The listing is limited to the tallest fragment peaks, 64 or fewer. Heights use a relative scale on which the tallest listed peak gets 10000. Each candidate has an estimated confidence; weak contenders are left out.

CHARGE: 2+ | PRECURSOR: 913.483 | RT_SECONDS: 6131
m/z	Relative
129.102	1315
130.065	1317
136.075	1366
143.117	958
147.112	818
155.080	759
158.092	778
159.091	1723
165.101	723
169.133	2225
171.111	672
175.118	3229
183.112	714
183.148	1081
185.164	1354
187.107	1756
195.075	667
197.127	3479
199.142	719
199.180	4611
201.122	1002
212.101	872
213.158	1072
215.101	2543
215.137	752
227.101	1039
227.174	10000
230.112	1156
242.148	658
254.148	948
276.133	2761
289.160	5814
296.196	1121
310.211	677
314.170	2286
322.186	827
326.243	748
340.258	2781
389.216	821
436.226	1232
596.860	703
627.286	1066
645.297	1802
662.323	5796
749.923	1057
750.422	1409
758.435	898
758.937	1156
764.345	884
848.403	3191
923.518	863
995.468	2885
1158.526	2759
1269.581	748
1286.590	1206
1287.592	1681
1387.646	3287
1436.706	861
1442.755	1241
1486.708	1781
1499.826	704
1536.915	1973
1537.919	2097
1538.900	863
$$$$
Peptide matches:
1. LLIVTQYFWPENFR [99%]
Modifications: none
Calculated monoisotopic mass: 1824.9563 Da
Residues whose order the peaks leave open: P10-E11
Peak labels: Y immonium = 136.075 | y1-NH3 = 158.092 | W immonium = 159.091 | y1 = 175.118 | internal VT-H2O = 183.112 | internal IV-CO = 185.164 | a2 = 199.180 | internal VT = 201.122 | internal TQ-H2O = 212.101 | internal IV = 213.158 | internal PE = 227.101 | b2 = 227.174 | internal TQ = 230.112 | y2 = 322.186 | internal LIV = 326.243 | b3 = 340.258 | y3 = 436.226 | y5-NH3 = 645.297 | y5 = 662.323 | y6 = 848.403 | y7 = 995.468 | y8 = 1158.526 | y9 = 1286.590 | y9 isotope = 1287.592 | y10 = 1387.646 | y11 = 1486.708

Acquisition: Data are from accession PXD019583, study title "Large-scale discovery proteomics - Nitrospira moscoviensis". Sample organism: Nitrospira moscoviensis. Recorded for this sample: run type: fraction series; strain: M-1; genome: NZ_CP011801.1; material: cells; medium: NOB mineral salts medium with nitrite; setting: membrane bioreactor, steady state; extract: soluble protein fraction, high pH reversed-phase fractionated; fraction: high pH fraction 8. The protein sample was treated with trypsin for digestion. Acquired on Q Exactive.